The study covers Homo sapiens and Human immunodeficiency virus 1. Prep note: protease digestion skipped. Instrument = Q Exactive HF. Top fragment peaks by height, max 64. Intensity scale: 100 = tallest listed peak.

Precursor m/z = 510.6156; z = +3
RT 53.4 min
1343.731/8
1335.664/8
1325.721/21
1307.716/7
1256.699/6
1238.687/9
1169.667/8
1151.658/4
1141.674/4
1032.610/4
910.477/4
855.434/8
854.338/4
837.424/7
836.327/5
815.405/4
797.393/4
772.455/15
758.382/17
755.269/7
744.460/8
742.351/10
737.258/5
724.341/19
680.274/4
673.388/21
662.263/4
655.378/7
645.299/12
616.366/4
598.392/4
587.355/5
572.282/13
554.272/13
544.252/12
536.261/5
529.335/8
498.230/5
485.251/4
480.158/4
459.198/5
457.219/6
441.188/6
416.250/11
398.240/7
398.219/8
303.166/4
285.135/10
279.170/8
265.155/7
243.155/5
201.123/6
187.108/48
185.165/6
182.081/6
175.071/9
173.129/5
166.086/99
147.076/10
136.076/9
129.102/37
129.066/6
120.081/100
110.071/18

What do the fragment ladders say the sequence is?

Converting the precursor at m/z 510.6156 (3+) to neutral mass gives 1528.825 Da.

y series from the C-terminal end, starting value H2O + H+ (19.018):
y2 187.108: +168.090 = tentatively A + P, order unknown
y(n) 498.230: +311.122 = a gap, not read here
y(n) 645.299: +147.069 = F
y(n) 758.382: +113.083 = L/I
Subtracting the last y ion from MH+: 771.45 = a gap, not read here

b series from the N-terminal end, starting value H+ (1.007):
b2 175.071: +174.064 = tentatively A + C, or S + S, order unknown
b3 303.166: +128.095 = K
b4 416.250: +113.084 = L/I
b5 529.335: +113.085 = L/I
b6 616.366: +87.031 = S
b7 673.388: +57.022 = G
b8 772.455: +99.067 = V
b10 1032.610: +260.155 = tentatively F + L/I, order unknown
b11 1169.667: +137.057 = H
b12 1256.699: +87.032 = S
b13 1343.731: +87.032 = S
Last b -> MH+ - H2O (whole peptide): 168.09 = tentatively A + P, order unknown

Combined: [174.064 Da]KLLSGVLFHSS[168.090 Da]. These steps give only the mass of each gap. Read L as L or I.

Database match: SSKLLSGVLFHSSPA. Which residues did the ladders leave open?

The gap of 174.064 is SS, calculated 174.064.
The gap of 168.090 is PA, calculated 168.090.
Whole peptide: calculated 1528.825 Da, measured 1528.825.

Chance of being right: 0.99
Assignments: 110.071 immonium H | 120.081 immonium F | 147.076 a2 | 173.129 internal LS-28 | 175.071 b2 | 187.108 y2 | 201.123 internal LS | 285.135 internal FH | 303.166 b3 | 398.219 internal LFH | 398.240 b4-18 | 416.250 b4 | 459.198 internal FHSS | 485.251 internal LFHS | 498.230 y5 | 529.335 b5 | 616.366 b6 | 645.299 y6 | 655.378 b7-18 | 673.388 b7 | 744.460 a8 | 758.382 y7 | 772.455 b8 | 1032.610 b10 | 1141.674 a11 | 1151.658 b11-18 | 1169.667 b11 | 1238.687 b12-18 | 1256.699 b12 | 1325.721 b13-18 | 1343.731 b13